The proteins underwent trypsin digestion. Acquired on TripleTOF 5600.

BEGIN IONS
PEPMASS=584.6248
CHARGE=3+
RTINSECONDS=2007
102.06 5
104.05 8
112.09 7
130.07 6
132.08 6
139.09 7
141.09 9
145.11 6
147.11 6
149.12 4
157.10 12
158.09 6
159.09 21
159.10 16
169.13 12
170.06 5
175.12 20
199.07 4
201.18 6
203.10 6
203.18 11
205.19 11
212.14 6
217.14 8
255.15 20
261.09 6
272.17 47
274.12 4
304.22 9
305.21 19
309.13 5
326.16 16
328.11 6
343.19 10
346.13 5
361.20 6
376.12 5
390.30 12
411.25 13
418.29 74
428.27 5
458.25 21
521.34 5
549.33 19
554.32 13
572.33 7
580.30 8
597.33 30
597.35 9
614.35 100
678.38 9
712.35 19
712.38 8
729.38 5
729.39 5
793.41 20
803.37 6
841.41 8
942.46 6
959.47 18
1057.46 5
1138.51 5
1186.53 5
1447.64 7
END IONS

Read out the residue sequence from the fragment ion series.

Charge 3+ and m/z 584.6248 put the neutral mass of the precursor at 1750.853 Da.

Starting from water plus a proton (19.018), the y series reads from the C-terminus:
y1 175.12: +156.10 = R
y2 272.17: +97.05 = P
y3 428.27: +156.10 = R
y4 614.35: +186.08 = W
y5 729.38: +115.03 = D
y7 959.47: +230.09 = a gap that could be E + T, or M + V
Subtract the last y ion from the whole peptide (MH+): 792.39 = a gap, not read here

Here is the b series, read from the N-terminus and starting from a proton (1.007):
b1 418.29: +417.28 = L/I with the terminal +304.21
b2 549.33: +131.04 = M
b3 678.38: +129.05 = E
b4 793.41: +115.03 = D
b(n) 1138.51: +345.10 = a gap, not read here

Result: [iTRAQ8plex]-LMED{230.09}DWRPR, incomplete where a mass is shown. L is written for L/I.

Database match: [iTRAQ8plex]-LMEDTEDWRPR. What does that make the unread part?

230.09 Da is TE, whose residues add up to 230.090.
Peptide mass: 1750.862 Da (calculated).

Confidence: 0.99
Assigned peaks: [(102.06, "Imm-E"), (104.05, "Imm-M"), (112.09, "Imm-R-NH3"), (158.09, "y1-NH3+"), (159.09, "Imm-W"), (175.12, "y1+"), (255.15, "y2-NH3+"), (272.17, "y2+"), (328.11, "int EDT-H2O"), (343.19, "int WR"), (346.13, "int EDT"), (376.12, "int MED"), (390.30, "a1+"), (411.25, "y3-NH3+"), (418.29, "b1+"), (428.27, "y3+"), (521.34, "a2+"), (549.33, "b2+"), (597.33, "y4-NH3+"), (614.35, "y4+"), (678.38, "b3+"), (712.35, "y5-NH3+"), (729.38, "y5+"), (793.41, "b4+"), (841.41, "y6-NH3+"), (942.46, "y7-NH3+"), (959.47, "y7+"), (1057.46, "y8-NH3+"), (1138.51, "b7+"), (1186.53, "y9-NH3+")]